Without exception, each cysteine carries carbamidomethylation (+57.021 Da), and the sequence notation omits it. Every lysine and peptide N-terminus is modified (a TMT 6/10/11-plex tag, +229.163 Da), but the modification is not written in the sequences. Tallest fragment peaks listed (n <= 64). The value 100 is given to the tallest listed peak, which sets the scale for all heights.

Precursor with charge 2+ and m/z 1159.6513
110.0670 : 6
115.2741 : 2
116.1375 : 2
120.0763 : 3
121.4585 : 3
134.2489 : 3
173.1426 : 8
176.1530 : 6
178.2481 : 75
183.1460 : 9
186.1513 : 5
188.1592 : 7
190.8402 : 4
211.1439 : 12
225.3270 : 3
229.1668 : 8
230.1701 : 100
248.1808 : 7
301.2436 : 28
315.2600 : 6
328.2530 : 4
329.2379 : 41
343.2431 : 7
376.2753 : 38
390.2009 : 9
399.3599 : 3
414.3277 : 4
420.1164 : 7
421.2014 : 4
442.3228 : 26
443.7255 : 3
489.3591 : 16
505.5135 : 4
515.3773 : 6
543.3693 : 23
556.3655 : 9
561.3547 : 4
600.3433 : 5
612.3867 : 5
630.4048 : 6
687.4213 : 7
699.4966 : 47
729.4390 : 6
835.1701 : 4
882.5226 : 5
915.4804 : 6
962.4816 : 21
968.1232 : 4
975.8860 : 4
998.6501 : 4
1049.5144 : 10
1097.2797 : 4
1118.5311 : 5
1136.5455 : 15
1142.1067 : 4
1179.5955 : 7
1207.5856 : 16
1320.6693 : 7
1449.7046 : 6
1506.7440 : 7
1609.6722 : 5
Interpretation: VLTSGCDSSALEGLPLIK - high, 99%
PTMs: only the fixed ones
Formula: C96[13C]8H178N22[15N]2O32S
Monoisotopic mass: 2317.2969 Da
Error: -3.8 ppm
Backbone bonds with an ion: 15 of 17
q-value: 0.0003
Protein's organism: Homo sapiens
Neutral mass: 2317.288 Da
Residues whose order the peaks leave open: C6-D7, P15-L16
Explained peaks: 376.2753 y1 +K | 489.3591 y2 +I | 699.4966 y4 +PL | 998.6501 y7 +EGL | 329.2379 b1 +V | 442.3228 b2 +L | 543.3693 b3 +T | 630.4048 b4 +S | 687.4213 b5 +G | 962.4816 b7 +CD | 1049.5144 b8 +S | 1136.5455 b9 +S | 1207.5856 b10 +A | 1320.6693 b11 +L | 1449.7046 b12 +E | 1506.7440 b13 +G | 612.3867 b4-H2O | 1118.5311 b9-H2O | 301.2436 a1 | 414.3277 a2 | 515.3773 a3 | 1179.5955 a10 | 211.1439 int LP | 420.1164 int SGCD | 230.1701 tag ion

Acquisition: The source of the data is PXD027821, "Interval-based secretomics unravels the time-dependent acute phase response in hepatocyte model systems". Organism of origin: Homo sapiens. Experimental condition: material: secretome (cell culture supernatant). The protease used was trypsin. The peptides were measured on Q Exactive.